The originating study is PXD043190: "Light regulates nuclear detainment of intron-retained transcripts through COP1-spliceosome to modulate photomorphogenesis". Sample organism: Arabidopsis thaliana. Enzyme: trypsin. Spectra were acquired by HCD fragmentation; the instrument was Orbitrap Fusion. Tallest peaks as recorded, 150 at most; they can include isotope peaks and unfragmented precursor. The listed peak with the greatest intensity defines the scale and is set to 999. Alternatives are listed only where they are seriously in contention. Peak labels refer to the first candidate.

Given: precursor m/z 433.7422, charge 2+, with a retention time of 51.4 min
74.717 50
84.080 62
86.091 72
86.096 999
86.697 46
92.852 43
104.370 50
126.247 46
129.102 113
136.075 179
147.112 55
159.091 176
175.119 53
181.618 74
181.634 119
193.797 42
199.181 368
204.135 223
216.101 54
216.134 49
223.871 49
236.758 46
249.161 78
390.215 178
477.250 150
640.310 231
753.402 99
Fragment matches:
mz,ion
147.11,y1 +K
204.14,y2 +G
390.22,y3 +W
477.25,y4 +S
640.31,y5 +Y
753.40,y6 +I
129.10,y1-H2O
199.18,a2
84.08,imm(K-NH3)
86.10,imm(L/I)
136.08,imm(Y)
159.09,imm(W)
Suggested sequence: IIYSWGK
Reliability: 99%
Runners-up: none
Mods: none
Mass error: +0.1 ppm
Bond coverage: 6 of 6
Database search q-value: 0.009
Precursor neutral mass: 865.470 Da
Order not fixed by the main ion series: none